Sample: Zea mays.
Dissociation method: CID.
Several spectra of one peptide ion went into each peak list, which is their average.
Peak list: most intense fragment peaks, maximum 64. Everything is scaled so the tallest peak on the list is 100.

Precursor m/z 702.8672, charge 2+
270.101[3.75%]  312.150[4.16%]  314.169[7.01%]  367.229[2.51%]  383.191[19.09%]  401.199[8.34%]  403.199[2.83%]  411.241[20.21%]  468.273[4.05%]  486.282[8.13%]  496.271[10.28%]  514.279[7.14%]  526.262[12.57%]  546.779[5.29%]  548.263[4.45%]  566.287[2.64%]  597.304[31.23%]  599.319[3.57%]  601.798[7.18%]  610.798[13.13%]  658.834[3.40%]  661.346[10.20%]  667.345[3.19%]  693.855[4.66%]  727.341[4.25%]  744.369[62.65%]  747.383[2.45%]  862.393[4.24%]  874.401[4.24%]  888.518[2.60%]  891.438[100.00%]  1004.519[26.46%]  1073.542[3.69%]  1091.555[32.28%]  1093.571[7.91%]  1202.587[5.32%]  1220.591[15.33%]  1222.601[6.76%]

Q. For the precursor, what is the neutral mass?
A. That works out to 1403.720 Da: (m/z − 1.00728) × 2.

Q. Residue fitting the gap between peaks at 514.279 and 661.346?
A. The observed gap, 147.067, agrees with the residue mass of phenylalanine (F), 147.068.

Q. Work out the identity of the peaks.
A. {"y3": 411.241, "y4": 526.262, "y5": 597.304, "y6": 744.369, "y7": 891.438, "y8": 1004.519, "y9": 1091.555, "y10": 1220.591, "y10 2+": 610.798, "y11 2+": 667.345, "b3": 314.169, "b4": 401.199, "b5": 514.279, "b6": 661.346, "y6-NH3": 727.341, "y7-NH3": 874.401, "y9-H2O": 1073.542, "y10-H2O": 1202.587, "y10-H2O 2+": 601.798, "y11-NH3 2+": 658.834, "b4-H2O": 383.191, "b5-H2O": 496.271, "a5": 486.282, "p-H2O 2+": 693.855}

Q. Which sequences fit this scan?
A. ALESLFFADHVR, probability 99%

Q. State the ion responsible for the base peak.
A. m/z 891.438 is assigned as y7, that is, the last 7 residues (FFADHVR), charge 1+.